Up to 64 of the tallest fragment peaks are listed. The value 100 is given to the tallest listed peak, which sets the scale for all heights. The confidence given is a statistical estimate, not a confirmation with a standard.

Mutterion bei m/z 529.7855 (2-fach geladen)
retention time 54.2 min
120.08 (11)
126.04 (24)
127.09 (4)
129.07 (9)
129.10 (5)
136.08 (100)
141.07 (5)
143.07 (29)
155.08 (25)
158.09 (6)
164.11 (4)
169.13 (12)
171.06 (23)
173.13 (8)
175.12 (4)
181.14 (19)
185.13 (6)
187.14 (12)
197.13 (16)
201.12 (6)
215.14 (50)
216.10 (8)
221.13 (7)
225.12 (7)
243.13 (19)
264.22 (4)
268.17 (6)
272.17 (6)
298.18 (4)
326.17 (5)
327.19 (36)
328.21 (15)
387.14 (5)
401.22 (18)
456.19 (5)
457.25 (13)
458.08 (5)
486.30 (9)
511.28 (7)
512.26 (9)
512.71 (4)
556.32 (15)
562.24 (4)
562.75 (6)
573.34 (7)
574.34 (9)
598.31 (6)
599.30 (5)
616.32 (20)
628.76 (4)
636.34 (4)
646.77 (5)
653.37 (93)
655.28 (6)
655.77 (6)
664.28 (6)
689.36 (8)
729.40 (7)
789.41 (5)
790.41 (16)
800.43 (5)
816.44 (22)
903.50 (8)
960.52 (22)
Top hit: ELYPVEFR[+6.0201] (99%)
Modifications: a heavy SILAC label on R8
Formula: C44[13C]6H73N11O14
Mass error: +2.3 ppm
Share of listed intensity explained: 51%
Bond coverage: 6 of 7
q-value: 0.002
Protein: Sigma intracellular receptor 2 (TMEM97, Q5BJF2)
Taxon: Homo sapiens
Order taken from the database: E1-L2
Fragment annotation: imm F (120.08) | imm Y (136.08) | y1-17 (164.11) | int(PV-28) (169.13) | y1 (181.14) | int(PV) (197.13) | a2 (215.14) | b2-18 (225.12) | b2 (243.13) | int(PVE) (326.17) | y5^2+ (327.19) | y2 (328.21) | y3 (457.25) | y4 (556.32) | y5-17 (636.34) | y5 (653.37) | y6 (816.44)

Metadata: Sample source (organism): Homo sapiens. Enzymatic digestion was performed using trypsin. Peptides were fragmented with HCD and the spectra were recorded on Q Exactive Plus.